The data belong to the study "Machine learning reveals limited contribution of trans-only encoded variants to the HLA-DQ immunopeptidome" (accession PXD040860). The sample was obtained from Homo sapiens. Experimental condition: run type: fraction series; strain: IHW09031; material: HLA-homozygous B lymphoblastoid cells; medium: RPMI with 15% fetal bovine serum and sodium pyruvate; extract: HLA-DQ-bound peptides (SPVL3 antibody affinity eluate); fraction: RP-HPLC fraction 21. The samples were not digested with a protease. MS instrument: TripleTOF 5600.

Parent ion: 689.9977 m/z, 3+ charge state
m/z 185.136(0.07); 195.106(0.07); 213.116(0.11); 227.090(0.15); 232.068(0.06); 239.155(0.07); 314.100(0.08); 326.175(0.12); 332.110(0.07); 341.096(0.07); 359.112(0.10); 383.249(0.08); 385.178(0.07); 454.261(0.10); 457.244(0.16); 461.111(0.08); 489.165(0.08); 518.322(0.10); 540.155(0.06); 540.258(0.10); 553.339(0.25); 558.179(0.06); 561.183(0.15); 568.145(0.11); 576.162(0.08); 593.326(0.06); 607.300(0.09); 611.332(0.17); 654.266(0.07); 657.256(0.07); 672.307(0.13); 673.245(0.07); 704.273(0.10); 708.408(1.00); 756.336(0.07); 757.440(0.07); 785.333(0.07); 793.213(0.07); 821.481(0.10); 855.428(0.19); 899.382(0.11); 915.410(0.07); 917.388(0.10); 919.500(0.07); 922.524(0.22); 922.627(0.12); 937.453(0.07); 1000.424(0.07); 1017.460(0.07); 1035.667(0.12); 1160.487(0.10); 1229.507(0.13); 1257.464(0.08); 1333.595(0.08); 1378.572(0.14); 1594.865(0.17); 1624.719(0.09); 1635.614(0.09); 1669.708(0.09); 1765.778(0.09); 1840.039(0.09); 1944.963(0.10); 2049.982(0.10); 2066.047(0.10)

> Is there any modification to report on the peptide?
Negative.

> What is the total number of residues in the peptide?
It has 18 residues.

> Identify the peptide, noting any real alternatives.
DDQDSEDEVLTIPEVKVH
Reliability: confident, 99%

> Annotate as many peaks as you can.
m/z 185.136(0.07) n/a; 195.106(0.07) n/a; 213.116(0.11) n/a; 227.090(0.15) n/a; 232.068(0.06) n/a; 239.155(0.07) n/a; 314.100(0.08) internal-DSE-H2O; 326.175(0.12) internal-PEV; 332.110(0.07) internal-DSE; 341.096(0.07) b3-H2O; 359.112(0.10) b3; 383.249(0.08) y3; 385.178(0.07) n/a; 454.261(0.10) internal-PEVK; 457.244(0.16) n/a; 461.111(0.08) n/a; 489.165(0.08) n/a; 518.322(0.10) y9++; 540.155(0.06) n/a; 540.258(0.10) n/a; 553.339(0.25) internal-PEVKV; 558.179(0.06) n/a; 561.183(0.15) b5; 568.145(0.11) n/a; 576.162(0.08) n/a; 593.326(0.06) y5-H2O; 607.300(0.09) n/a; 611.332(0.17) y5; 654.266(0.07) n/a; 657.256(0.07) n/a; 672.307(0.13) n/a; 673.245(0.07) n/a; 704.273(0.10) n/a; 708.408(1.00) y6; 756.336(0.07) n/a; 757.440(0.07) n/a; 785.333(0.07) n/a; 793.213(0.07) n/a; 821.481(0.10) y7; 855.428(0.19) y15++; 899.382(0.11) n/a; 915.410(0.07) n/a; 917.388(0.10) n/a; 919.500(0.07) n/a; 922.524(0.22) y8; 922.627(0.12) n/a; 937.453(0.07) n/a; 1000.424(0.07) n/a; 1017.460(0.07) n/a; 1035.667(0.12) n/a; 1160.487(0.10) n/a; 1229.507(0.13) b11-H2O; 1257.464(0.08) n/a; 1333.595(0.08) n/a; 1378.572(0.14) n/a; 1594.865(0.17) y14; 1624.719(0.09) n/a; 1635.614(0.09) n/a; 1669.708(0.09) n/a; 1765.778(0.09) n/a; 1840.039(0.09) n/a; 1944.963(0.10) n/a; 2049.982(0.10) n/a; 2066.047(0.10) n/a

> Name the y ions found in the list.
y3, y5, y6, y7, y8, y9, y14 and y15.

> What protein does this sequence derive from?
Cation-independent mannose-6-phosphate receptor (IGF2R, P11717), residues 2405 to 2422.